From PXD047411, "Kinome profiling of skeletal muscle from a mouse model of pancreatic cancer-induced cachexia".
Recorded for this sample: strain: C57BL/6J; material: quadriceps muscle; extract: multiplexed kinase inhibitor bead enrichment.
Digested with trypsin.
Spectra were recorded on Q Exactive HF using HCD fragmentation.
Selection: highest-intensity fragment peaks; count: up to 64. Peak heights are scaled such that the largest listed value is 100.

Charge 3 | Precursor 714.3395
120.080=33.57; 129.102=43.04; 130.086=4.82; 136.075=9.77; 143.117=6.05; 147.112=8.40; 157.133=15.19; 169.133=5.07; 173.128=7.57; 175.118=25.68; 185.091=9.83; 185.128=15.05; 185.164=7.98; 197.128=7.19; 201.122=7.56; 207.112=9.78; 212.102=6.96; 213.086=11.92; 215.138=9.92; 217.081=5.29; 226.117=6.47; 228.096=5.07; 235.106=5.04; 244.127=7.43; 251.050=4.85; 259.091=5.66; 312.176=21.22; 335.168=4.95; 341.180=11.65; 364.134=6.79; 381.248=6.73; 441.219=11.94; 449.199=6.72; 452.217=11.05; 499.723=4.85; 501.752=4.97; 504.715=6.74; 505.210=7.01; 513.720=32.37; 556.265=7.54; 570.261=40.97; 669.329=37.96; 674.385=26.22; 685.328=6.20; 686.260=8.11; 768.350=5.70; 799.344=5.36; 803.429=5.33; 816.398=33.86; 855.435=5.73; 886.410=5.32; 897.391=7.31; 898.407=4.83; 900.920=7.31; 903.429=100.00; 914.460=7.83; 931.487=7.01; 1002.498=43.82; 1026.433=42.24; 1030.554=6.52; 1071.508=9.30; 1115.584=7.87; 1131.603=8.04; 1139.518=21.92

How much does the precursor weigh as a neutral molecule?
Take the m/z, subtract 1.00728, multiply what remains by 3, and you get 2139.997 Da.

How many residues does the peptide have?
Length: 18 residues.

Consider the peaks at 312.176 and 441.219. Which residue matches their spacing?
The residue matching the gap of 129.043 is glutamate (E), residue mass 129.043.

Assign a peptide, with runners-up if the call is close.
PDKPNSEEEIVSFVEEHR [0.99]

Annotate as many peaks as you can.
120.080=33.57 [imm. F]; 129.102=43.04 [unassigned]; 130.086=4.82 [unassigned]; 136.075=9.77 [unassigned]; 143.117=6.05 [unassigned]; 147.112=8.40 [unassigned]; 157.133=15.19 [unassigned]; 169.133=5.07 [unassigned]; 173.128=7.57 [unassigned]; 175.118=25.68 [y1]; 185.091=9.83 [a2]; 185.128=15.05 [unassigned]; 185.164=7.98 [unassigned]; 197.128=7.19 [unassigned]; 201.122=7.56 [unassigned]; 207.112=9.78 [internal-SF-CO]; 212.102=6.96 [internal-PN]; 213.086=11.92 [b2]; 215.138=9.92 [unassigned]; 217.081=5.29 [internal-SE]; 226.117=6.47 [unassigned]; 228.096=5.07 [unassigned]; 235.106=5.04 [internal-SF]; 244.127=7.43 [internal-DK]; 251.050=4.85 [unassigned]; 259.091=5.66 [internal-EE]; 312.176=21.22 [y2]; 335.168=4.95 [y5++]; 341.180=11.65 [b3]; 364.134=6.79 [unassigned]; 381.248=6.73 [unassigned]; 441.219=11.94 [y3]; 449.199=6.72 [b8++]; 452.217=11.05 [y7++]; 499.723=4.85 [unassigned]; 501.752=4.97 [y8++]; 504.715=6.74 [b9-H2O++]; 505.210=7.01 [b9-NH3++]; 513.720=32.37 [b9++]; 556.265=7.54 [unassigned]; 570.261=40.97 [y4]; 669.329=37.96 [y5]; 674.385=26.22 [unassigned]; 685.328=6.20 [unassigned]; 686.260=8.11 [internal-PNSEEE]; 768.350=5.70 [b7]; 799.344=5.36 [unassigned]; 803.429=5.33 [unassigned]; 816.398=33.86 [y6]; 855.435=5.73 [unassigned]; 886.410=5.32 [y7-NH3]; 897.391=7.31 [b8]; 898.407=4.83 [unassigned]; 900.920=7.31 [y15++]; 903.429=100.00 [y7]; 914.460=7.83 [unassigned]; 931.487=7.01 [unassigned]; 1002.498=43.82 [y8]; 1026.433=42.24 [b9]; 1030.554=6.52 [unassigned]; 1071.508=9.30 [unassigned]; 1115.584=7.87 [y9]; 1131.603=8.04 [unassigned]; 1139.518=21.92 [b10]

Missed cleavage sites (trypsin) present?
It has none.